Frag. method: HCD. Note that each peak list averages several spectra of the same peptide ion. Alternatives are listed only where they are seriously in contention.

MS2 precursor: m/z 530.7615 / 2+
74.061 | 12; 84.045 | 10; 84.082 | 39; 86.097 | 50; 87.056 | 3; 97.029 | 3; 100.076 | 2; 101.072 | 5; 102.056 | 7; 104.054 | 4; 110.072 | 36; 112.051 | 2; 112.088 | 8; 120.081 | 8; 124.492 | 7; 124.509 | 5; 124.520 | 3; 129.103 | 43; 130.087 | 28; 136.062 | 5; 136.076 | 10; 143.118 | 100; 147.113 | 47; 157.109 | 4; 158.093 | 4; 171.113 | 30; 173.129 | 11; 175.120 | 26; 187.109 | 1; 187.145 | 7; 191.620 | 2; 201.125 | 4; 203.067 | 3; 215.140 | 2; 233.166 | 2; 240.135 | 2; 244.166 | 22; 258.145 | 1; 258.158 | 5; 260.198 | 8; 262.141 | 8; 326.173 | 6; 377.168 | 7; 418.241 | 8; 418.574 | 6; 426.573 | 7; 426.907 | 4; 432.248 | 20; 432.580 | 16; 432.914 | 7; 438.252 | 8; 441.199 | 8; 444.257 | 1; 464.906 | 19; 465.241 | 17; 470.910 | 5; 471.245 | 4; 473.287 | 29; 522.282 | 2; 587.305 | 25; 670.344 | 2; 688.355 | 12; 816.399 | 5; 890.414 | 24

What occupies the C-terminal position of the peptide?
K = lysine.

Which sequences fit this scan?
AVSDTPLDDK
ID confidence: confident

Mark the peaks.
74.06 [immonium T]; 84.08 [immonium K-NH3]; 86.10 [immonium L/I]; 129.10 [y1-H2O]; 130.09 [y1-NH3]; 143.12 [a2]; 147.11 [y1]; 171.11 [b2]; 187.11 [int. VS]; 203.07 [int. SD]; 240.14 [b3-H2O]; 258.15 [b3]; 262.14 [y2]; 326.17 [int. PLD]; 377.17 [y3]; 441.20 [int. PLDD]; 587.31 [y5]; 670.34 [y6-H2O]; 688.36 [y6]; 890.41 [y8]